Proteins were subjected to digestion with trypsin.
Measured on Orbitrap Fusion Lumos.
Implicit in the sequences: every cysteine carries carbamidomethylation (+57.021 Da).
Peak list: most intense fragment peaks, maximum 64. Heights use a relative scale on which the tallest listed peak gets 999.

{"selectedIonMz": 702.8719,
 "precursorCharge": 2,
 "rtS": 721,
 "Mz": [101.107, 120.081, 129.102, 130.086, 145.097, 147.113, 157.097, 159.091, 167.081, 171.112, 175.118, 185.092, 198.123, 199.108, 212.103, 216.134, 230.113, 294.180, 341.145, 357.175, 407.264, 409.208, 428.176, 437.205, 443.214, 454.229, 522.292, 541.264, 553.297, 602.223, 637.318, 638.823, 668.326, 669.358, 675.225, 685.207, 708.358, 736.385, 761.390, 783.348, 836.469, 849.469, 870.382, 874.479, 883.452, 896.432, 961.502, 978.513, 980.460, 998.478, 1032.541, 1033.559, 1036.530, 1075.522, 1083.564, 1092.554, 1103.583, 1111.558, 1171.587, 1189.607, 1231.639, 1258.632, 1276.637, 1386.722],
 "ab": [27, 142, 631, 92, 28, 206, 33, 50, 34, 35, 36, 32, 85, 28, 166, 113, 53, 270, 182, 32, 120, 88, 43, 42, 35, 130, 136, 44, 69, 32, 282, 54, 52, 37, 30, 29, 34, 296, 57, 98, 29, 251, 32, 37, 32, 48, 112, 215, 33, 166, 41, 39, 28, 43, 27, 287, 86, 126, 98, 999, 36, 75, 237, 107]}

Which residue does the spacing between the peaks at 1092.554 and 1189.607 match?
The match is proline (P): gap 97.053, residue mass 97.053.

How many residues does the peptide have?
12 residues long.

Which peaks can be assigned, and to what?
147.113 [y1], 294.180 [y2], 407.264 [y3], 522.292 [y4], 637.318 [y5], 736.385 [y6], 849.469 [y7], 978.513 [y8], 1092.554 [y9], 1189.607 [y10], 1276.637 [y11], 638.823 [y11++], 216.134 [b2], 669.358 [b6], 883.452 [b8], 998.478 [b9], 1111.558 [b10], 1258.632 [b11], 129.102 [y1-H2O], 130.086 [y1-NH3], 1075.522 [y9-NH3], 1171.587 [y10-H2O], 198.123 [b2-H2O], 199.108 [b2-NH3], 980.460 [b9-H2O], 101.107 [a1], 1083.564 [a10], 157.097 [SP-CO internal], 167.081 [SP-H2O internal], 185.092 [SP internal], 212.103 [PN internal], 341.145 [PNE internal], 357.175 [NEL internal], 428.176 [SPNE internal], 443.214 [LVDD internal], 454.229 [PNEL internal], 553.297 [PNELV internal], 668.326 [PNELVD internal], 120.081 [immonium F]

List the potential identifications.
KSPNELVDDLFK
Est. probability: 0.99
Next best: n/a

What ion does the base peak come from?
You are looking at y10 at m/z 1189.607, which corresponds to the last 10 residues (PNELVDDLFK), charge 1+.